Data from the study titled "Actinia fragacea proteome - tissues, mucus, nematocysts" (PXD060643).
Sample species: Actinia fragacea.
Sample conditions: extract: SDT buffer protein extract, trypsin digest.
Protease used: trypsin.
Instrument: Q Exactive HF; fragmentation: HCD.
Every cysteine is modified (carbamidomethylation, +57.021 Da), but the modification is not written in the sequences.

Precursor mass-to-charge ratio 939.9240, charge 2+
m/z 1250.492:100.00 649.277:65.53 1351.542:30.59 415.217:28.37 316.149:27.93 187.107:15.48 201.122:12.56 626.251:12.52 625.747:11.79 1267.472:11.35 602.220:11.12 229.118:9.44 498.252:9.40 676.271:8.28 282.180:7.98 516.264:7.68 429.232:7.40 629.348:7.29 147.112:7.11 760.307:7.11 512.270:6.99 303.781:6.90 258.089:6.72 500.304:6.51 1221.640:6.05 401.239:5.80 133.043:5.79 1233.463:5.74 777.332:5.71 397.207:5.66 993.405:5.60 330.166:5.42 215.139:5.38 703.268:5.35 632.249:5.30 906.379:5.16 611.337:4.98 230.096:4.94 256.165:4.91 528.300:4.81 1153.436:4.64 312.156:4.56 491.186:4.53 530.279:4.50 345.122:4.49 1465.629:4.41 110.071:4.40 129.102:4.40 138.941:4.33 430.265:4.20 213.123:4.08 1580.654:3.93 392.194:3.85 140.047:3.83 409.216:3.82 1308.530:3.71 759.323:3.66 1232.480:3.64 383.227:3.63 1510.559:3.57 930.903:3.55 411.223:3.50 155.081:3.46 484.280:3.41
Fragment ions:
147.112	y1 +K
392.194	y3 +NM
649.277	y5 +PC
777.332	y6 +Q
906.379	y7 +E
993.405	y8 +S
1153.436	y9 +C
1250.492	y10 +P
625.747	y10++
1351.542	y11 +T
676.271	y11++
187.107	b2 +VS
415.217	b4 +LD
528.300	b5 +I
629.348	b6 +T
129.102	y1-H2O
632.249	y5-NH3
760.307	y6-NH3
1232.480	y10-H2O
1233.463	y10-NH3
282.180	b3-H2O
397.207	b4-H2O
611.337	b6-H2O
500.304	a5
930.903	p-H2O++
201.122	int SL
215.139	int IT
229.118	int LD
230.096	int PC-CO
258.089	int PC
312.156	int DIT-H2O
316.149	int SLD
330.166	int DIT
345.122	int PCS
429.232	int SLDI
602.220	int PCSEQ
133.043	imm. C(cam)
626.251	y10++ iso1
What it could be: {"VSLDITPCSEQPCNMK": 0.99}
Calculated mass: 1877.8322 Da; Precursor error: +0.7 ppm; Share of listed intensity explained: 78%; Bond coverage: 11 of 15; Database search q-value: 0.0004; From protein: NPC intracellular cholesterol transporter 2-like (LOC116305190, A0A6P8IYL3); Order not fixed by the main ion series: V1-S2, L3-D4, P12-C13, N14-M15